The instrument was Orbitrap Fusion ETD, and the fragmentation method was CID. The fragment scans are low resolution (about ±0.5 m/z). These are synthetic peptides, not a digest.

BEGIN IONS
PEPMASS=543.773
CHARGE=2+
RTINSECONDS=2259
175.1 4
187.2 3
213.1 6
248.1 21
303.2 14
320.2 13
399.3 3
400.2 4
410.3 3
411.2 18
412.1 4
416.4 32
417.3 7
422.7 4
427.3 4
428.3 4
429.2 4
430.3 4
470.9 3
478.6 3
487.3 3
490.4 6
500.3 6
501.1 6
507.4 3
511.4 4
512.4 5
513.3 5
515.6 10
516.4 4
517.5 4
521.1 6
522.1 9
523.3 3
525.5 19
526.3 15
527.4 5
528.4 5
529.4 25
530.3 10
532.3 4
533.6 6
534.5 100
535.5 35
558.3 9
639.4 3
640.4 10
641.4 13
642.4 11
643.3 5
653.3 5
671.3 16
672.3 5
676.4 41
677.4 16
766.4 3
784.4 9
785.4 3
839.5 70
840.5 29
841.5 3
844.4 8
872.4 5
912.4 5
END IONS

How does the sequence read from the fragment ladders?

The precursor at m/z 543.773, charge 2+, has a neutral mass of 1085.531 Da.

The y ladder begins at 19.018 (water plus a proton) and is read from the C-terminus:
y1 175.1: +156.1 = R
y2 303.2: +128.1 = K/Q
y3 416.4: +113.2 = L/I
y4 529.4: +113.0 = L/I
y5 676.4: +147.0 = F
y6 839.5: +163.1 = Y
From the final y ion to the whole peptide (MH+): 247.0 = a gap, perhaps C(+57.02) + S

Start at 1.007 (a proton) and follow the b series from the N-terminus:
b2 248.1: +247.1 = a gap, perhaps C(+57.02) + S
b3 411.2: +163.1 = Y
b4 558.3: +147.1 = F
b5 671.3: +113.0 = L/I
b6 784.4: +113.1 = L/I
b7 912.4: +128.0 = K/Q
The gap from the last b ion to the whole peptide (MH+, less water) is 156.1, which corresponds to R

Partial sequence: {247.1}YFLL(K/Q)R. L = Leu or Ile.

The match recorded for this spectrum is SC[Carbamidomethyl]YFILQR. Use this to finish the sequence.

SC[Carbamidomethyl] accounts for the 247.1 gap (calc. 247.063).
The peptide's calculated mass is 1085.533 Da.

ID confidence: near certain, 99%
What each peak is: 175.1 [y1], 303.2 [y2], 416.4 [y3], 529.4 [y4], 676.4 [y5], 839.5 [y6], 500.3 [y7(2+)], 248.1 [b2], 411.2 [b3], 558.3 [b4], 671.3 [b5], 784.4 [b6], 912.4 [b7], 399.3 [y3-NH3], 511.4 [y4-H2O], 512.4 [y4-NH3], 653.3 [b5-H2O], 766.4 [b6-H2O], 534.5 [p-H2O(2+)], 412.1 [b3 isotope], 417.3 [y3 isotope], 530.3 [y4 isotope], 672.3 [b5 isotope], 677.4 [y5 isotope], 785.4 [b6 isotope], 840.5 [y6 isotope]